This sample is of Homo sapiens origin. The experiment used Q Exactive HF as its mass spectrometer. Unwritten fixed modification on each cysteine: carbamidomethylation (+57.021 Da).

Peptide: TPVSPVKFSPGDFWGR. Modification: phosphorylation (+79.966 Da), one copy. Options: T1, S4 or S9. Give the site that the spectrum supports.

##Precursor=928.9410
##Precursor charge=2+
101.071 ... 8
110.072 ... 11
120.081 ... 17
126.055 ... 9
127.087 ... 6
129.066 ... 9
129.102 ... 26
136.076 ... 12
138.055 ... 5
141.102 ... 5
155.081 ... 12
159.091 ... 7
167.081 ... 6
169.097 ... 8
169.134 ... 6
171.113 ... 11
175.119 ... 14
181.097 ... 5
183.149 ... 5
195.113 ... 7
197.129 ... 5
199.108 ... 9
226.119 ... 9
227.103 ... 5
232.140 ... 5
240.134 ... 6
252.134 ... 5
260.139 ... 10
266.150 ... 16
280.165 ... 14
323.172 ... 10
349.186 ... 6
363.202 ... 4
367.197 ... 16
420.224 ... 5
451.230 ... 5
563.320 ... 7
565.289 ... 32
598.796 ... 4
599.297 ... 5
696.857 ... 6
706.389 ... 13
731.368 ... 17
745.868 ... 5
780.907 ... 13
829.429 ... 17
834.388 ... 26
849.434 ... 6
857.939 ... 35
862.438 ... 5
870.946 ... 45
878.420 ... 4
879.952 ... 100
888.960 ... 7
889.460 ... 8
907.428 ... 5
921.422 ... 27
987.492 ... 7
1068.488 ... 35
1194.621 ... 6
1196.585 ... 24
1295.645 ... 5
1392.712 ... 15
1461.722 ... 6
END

The site is S4, that is, TPVS(ph)PVKFSPGDFWGR. ion(s): b2 at 199.108 and y15(2+) at 878.420 | fits: S4 | does not fit: T1. It is S4, and not S9, that fits y8 at 921.422, y9 at 1068.488 and y10 at 1196.585.

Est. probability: 0.99
Ion assignments: 120.081 = imm(F) | 127.087 = internal-PG-CO | 155.081 = internal-PG | 159.091 = imm(W) | 169.134 = internal-PV-CO | 171.113 = a2 | 175.119 = y1 | 181.097 = b2-H2O | 197.129 = internal-PV | 199.108 = b2 | 232.140 = y2 | 280.165 = b3-H2O | 363.202 = internal-KFS | 367.197 = b4-H3PO4 | 563.320 = b6-H3PO4 | 565.289 = y4 | 598.796 = y10(2+) | 599.297 = y10(2+) M+1 | 696.857 = y12(2+) | 731.368 = y13-H3PO4(2+) | 780.907 = y14-H3PO4(2+) | 829.429 = y15-H3PO4(2+) | 834.388 = y7 | 878.420 = y15(2+) | 879.952 = precursor-H3PO4(2+) | 921.422 = y8 | 1068.488 = y9 | 1194.621 = b12-H3PO4 | 1196.585 = y10 | 1295.645 = y11 | 1392.712 = y12 | 1461.722 = y13-H3PO4